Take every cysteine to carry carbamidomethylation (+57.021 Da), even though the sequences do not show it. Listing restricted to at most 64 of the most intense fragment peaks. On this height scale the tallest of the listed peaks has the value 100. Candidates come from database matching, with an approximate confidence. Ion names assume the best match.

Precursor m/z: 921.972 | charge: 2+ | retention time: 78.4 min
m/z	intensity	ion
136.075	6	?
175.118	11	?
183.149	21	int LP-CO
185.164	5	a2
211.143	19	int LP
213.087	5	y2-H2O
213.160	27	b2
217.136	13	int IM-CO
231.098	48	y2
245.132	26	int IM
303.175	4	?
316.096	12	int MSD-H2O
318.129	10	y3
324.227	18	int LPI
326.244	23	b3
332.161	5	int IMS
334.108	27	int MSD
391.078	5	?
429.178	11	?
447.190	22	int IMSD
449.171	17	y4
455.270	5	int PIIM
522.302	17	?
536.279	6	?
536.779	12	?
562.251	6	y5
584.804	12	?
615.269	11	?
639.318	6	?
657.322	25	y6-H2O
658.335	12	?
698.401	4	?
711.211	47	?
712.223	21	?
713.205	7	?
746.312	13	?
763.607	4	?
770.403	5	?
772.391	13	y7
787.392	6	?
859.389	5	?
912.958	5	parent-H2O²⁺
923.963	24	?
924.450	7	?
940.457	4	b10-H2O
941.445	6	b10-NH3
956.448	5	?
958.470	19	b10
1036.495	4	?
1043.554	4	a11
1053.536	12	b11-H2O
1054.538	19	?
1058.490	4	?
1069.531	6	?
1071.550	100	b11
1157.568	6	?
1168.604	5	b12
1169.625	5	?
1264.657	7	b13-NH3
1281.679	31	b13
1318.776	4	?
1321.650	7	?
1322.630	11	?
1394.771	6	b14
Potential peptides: {"VLIMGSGEGNLPIIMSDP": "99%"}
PTMs: none | Explained intensity: 62% | Backbone bonds with an ion: 9 of 17 | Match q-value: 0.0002 | Order not shown by the fragments: V1-L2, M4-N10, D17-P18

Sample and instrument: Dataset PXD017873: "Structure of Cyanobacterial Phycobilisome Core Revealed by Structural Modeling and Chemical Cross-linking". organism=Synechocystis sp. PCC 6803 substr. GT-S. Sample details: treatment: BS3 chemical cross-linking. Enzymatic digestion was performed using trypsin. Instrument = Q Exactive HF.